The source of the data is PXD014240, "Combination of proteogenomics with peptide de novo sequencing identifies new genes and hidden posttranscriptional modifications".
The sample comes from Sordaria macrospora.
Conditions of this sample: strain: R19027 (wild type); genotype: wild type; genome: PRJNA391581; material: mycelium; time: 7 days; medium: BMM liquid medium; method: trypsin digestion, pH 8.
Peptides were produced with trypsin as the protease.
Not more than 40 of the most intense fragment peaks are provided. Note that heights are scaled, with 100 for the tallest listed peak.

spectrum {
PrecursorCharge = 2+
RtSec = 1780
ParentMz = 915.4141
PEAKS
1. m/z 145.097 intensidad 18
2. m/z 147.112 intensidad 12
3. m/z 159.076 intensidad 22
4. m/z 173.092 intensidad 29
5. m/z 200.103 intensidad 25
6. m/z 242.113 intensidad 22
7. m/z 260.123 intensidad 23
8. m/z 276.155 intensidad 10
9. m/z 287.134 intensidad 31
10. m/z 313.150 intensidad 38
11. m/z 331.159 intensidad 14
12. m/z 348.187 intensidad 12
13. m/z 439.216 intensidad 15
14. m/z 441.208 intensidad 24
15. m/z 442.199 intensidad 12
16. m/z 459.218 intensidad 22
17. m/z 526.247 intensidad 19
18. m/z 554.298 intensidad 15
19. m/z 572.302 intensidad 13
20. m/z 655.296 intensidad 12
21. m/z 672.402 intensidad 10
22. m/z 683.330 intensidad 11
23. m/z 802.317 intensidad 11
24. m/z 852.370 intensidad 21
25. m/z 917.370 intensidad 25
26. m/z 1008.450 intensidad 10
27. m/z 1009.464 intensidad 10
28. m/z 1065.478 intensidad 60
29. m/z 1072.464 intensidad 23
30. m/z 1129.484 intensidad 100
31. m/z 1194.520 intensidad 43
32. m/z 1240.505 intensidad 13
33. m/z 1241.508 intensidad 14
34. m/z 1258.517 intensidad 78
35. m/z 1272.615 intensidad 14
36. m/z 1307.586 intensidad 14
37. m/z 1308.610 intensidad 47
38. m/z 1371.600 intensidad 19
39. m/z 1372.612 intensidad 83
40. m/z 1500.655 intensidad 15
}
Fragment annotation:
145.097  a2
147.112  y1
159.076  int AS
173.092  b2
200.103  int AQ
242.113  b3-H2O
260.123  b3
276.155  y2
287.134  int SAQ
313.150  b4-H2O
331.159  b4
439.216  y3
441.208  b5-H2O
442.199  b5-NH3
459.218  b5
526.247  y4
554.298  b6-H2O
572.302  b6
655.296  y5
683.330  b7-H2O
802.317  y6
852.370  y7-CH4SO
1065.478  y10-CH4SO
1072.464  y9
1129.484  y10
1194.520  y11-CH4SO
1240.505  y11-H2O
1241.508  y11-NH3
1258.517  y11
1371.600  y12
Candidate sequences: {"TASAQLEGGVNM[+15.9949]ESYEK": "confident, 99%"}
Intensity explained: 76%
Cleavages seen: 13 of 16
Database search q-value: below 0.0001
Observed mass: 1828.814 Da
Order not shown by the fragments: T1-A2, G9-N11